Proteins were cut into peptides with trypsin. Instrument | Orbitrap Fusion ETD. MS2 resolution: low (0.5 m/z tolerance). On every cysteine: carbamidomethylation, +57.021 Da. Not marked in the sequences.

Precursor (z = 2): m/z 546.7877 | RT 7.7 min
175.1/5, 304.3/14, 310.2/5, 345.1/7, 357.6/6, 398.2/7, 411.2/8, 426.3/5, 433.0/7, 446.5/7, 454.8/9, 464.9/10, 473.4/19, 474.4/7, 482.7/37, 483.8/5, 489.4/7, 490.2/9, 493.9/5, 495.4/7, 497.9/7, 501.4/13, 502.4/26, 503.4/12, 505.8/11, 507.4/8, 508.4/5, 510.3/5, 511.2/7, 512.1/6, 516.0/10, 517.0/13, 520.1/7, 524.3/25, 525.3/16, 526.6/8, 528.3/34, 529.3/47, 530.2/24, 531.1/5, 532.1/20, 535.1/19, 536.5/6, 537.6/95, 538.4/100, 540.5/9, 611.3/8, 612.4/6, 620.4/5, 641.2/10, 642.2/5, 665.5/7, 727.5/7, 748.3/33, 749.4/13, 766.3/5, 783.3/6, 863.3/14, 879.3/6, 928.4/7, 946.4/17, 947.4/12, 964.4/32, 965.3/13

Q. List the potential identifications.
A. KTDHSITYK
Posterior probability: 99%

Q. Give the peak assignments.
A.
310.2: y2 +YK
411.2: y3 +T
524.3: y4 +I
611.3: y5 +S
748.3: y6 +H
863.3: y7 +D
964.4: y8 +T
482.7: y8(2+)
345.1: b3 +KTD
783.3: b7
946.4: b8 +Y
766.3: b7-NH3
928.4: b8-H2O
537.6: prec-H2O(2+)
749.4: y6 iso1
965.3: y8 iso1